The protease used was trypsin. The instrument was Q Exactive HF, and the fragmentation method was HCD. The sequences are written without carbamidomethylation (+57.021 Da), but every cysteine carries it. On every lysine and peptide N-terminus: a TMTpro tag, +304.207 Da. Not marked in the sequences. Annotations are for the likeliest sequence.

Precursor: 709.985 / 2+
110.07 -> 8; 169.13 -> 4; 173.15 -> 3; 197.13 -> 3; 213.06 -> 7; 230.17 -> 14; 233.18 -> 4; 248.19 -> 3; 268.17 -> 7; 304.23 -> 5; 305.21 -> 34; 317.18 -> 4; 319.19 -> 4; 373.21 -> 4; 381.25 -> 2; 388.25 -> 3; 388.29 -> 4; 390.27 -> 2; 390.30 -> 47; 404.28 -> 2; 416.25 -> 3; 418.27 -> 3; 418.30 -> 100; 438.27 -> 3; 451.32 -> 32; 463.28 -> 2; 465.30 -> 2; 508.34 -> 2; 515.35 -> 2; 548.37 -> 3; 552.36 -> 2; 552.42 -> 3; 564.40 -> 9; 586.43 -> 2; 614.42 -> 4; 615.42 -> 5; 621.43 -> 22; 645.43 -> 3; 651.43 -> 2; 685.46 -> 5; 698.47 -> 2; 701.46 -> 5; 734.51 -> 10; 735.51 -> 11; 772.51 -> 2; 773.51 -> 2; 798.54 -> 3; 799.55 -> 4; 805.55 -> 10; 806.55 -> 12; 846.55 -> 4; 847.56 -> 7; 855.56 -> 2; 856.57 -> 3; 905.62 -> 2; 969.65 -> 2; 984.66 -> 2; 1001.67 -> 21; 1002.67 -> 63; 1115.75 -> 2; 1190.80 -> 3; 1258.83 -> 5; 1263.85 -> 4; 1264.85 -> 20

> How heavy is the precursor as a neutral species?
Result 1417.955 Da; calc: (m/z − 1.00728) × 2.

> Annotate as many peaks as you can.
- y1, 451.32
- y2, 564.40
- y3, 621.43
- y4, 734.51
- y5, 805.55
- y7, 1001.67
- b1, 418.30
- b2, 515.35
- b3, 614.42
- b4, 685.46
- b5, 798.54
- b6, 855.56
- a1, 390.30
- a3, 586.43
- internal PV-CO, 169.13
- internal PV, 197.13
- internal PVA, 268.17
- internal PVAL, 381.25
- internal PVALG, 438.27
- tag ion, 305.21

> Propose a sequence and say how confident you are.
IPVALGLK
How sure: firm, 99%

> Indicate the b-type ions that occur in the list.
b1, b2, b3, b4, b5 and b6.